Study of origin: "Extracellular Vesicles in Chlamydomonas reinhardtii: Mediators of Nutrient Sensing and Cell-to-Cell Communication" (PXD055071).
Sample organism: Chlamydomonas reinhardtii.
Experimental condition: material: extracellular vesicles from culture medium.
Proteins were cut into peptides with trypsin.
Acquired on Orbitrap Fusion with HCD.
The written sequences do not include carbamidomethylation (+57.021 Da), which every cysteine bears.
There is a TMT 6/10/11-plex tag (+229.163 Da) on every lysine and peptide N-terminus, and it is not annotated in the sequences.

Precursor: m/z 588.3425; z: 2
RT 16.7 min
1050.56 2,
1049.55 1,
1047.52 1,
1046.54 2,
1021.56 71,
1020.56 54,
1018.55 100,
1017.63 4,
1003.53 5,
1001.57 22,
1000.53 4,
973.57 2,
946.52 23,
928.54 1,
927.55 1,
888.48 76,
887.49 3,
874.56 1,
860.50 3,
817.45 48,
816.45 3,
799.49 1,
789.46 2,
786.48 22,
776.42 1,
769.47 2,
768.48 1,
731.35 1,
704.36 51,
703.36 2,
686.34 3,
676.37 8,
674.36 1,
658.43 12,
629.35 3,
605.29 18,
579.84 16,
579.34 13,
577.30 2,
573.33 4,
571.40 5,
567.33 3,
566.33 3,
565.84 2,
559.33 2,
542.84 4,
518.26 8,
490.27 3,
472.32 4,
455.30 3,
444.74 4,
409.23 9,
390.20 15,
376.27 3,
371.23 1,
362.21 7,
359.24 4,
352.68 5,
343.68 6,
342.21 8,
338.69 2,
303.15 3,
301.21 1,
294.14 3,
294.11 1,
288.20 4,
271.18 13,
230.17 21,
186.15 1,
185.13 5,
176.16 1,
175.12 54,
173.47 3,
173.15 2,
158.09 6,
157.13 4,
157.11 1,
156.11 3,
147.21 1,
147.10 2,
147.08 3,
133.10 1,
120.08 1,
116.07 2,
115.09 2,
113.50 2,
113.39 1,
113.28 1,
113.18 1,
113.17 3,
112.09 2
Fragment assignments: 175.12 y1, 288.20 y2, 359.24 y3, 472.32 y4, 571.40 y5, 658.43 y6, 786.48 y7, 390.20 b1, 518.26 b2, 605.29 b3, 704.36 b4, 817.45 b5, 888.48 b6, 1001.57 b7, 157.11 y1-H2O, 158.09 y1-NH3, 271.18 y2-NH3, 342.21 y3-NH3, 455.30 y4-NH3, 768.48 y7-H2O, 769.47 y7-NH3, 362.21 a1, 490.27 a2, 577.30 a3, 676.37 a4, 973.57 a7, 579.34 parent-H2O^2+, 157.13 internal-LA-CO, 185.13 internal-LA, 371.23 internal-SVLA, 112.09 imm R-NH3, 230.17 tag ion, 579.84 parent-H2O^2+ iso1
Best candidate: CQSVLAIR, 99%
Elemental formula: C47[13C]4H91N14[15N]O14S | Theoretical neutral mass: 1174.6695 Da | Bond coverage: 7 of 7 | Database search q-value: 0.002 | Protein: Uncharacterized protein (CHLRE_02g077850v5, A0A2K3E0A7) | Location: 699-706 | Stretches of unproven order: none